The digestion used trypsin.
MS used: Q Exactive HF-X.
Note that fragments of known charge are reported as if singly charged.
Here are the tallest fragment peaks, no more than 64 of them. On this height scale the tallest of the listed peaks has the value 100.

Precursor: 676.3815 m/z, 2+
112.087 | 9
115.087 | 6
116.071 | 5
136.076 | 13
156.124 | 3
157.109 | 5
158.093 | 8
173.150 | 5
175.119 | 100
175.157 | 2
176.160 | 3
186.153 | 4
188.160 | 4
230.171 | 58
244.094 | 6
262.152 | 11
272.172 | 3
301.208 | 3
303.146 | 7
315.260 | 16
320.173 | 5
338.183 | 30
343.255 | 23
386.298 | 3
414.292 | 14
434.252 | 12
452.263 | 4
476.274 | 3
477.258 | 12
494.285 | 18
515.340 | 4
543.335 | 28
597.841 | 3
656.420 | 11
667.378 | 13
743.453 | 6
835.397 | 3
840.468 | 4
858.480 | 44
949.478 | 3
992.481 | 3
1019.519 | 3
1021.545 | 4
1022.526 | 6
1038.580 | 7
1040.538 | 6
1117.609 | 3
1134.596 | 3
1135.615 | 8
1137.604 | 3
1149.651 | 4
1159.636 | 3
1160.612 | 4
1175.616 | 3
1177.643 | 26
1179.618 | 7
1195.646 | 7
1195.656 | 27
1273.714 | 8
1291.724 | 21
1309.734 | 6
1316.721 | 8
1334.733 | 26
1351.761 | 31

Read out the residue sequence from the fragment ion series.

The precursor m/z of 676.3815 at charge 2+ translates to a neutral mass of 1350.748 Da.

b ions read from the N-terminal end; the starting point is a proton (1.007):
b1 343.255: +342.248 = L/I with the terminal +229.16
b2 414.292: +71.037 = A
b3 543.335: +129.043 = E
b4 656.420: +113.085 = L/I
b5 743.453: +87.033 = S
b6 858.480: +115.027 = D
b7 1021.545: +163.065 = Y
b8 1177.643: +156.098 = R
From the last b ion to the whole peptide (MH+ - H2O): 156.10 = R

So the match is [+229.1629]-LAELSDYRR, and its mass works out to 1350.746 Da. Note that the steps do not separate L from I.

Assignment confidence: 0.99
Assignments:
112.087,immonium R-NH3
136.076,immonium Y
157.109,y(1)-H2O
158.093,y(1)-NH3
175.119,y(1)
230.171,tag ion
315.260,a(1)
320.173,internal YR
343.255,b(1)
386.298,a(2)
414.292,b(2)
476.274,y(3)-H2O
477.258,y(3)-NH3
494.285,y(3)
515.340,a(3)
543.335,b(3)
656.420,b(4)
667.378,precursor-H2O++
743.453,b(5)
840.468,b(6)-H2O
858.480,b(6)
992.481,y(8)-NH3
1021.545,b(7)
1149.651,a(8)
1159.636,b(8)-H2O
1160.612,b(8)-NH3
1177.643,b(8)
1351.761,precursor